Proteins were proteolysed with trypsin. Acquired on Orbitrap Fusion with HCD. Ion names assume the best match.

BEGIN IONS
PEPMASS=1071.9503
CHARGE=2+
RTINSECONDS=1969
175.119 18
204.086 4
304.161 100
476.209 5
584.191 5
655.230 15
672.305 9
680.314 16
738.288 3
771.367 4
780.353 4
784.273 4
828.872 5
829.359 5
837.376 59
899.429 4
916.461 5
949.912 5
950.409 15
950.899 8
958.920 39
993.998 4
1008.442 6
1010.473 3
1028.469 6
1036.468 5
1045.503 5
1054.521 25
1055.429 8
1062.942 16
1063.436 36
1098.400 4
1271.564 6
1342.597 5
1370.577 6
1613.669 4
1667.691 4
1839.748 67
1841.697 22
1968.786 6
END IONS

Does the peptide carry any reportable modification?
Yes (cyclisation to pyroglutamate on the N-terminus).

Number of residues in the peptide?
Residues: 19.

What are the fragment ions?
175.119 -> y1 +R; 304.161 -> y2 +E; 476.209 -> y4 +GD; 916.461 -> y8; 1045.503 -> y9 +E; 680.314 -> y12 2+ +ANE; 780.353 -> y14 2+ +AE; 837.376 -> y15 2+ +N; 958.920 -> y17 2+ +QD; 584.191 -> b5; 655.230 -> b6 +A; 784.273 -> b7 +E; 1098.400 -> b10 +ANE; 1667.691 -> b15; 1839.748 -> b17 +GD; 1968.786 -> b18 +E; 672.305 -> y6-NH3; 771.367 -> y7-NH3; 899.429 -> y8-NH3; 1028.469 -> y9-NH3; 1271.564 -> y11-NH3; 1342.597 -> y12-NH3; 828.872 -> y15-NH3 2+; 949.912 -> y17-H2O 2+; 950.409 -> y17-NH3 2+; 1062.942 -> prec-H2O 2+; 1063.436 -> prec-NH3 2+

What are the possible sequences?
[-17.0265]-QDQDNAEANEEQVGRGDER
Confidence: 0.99
Other contenders: -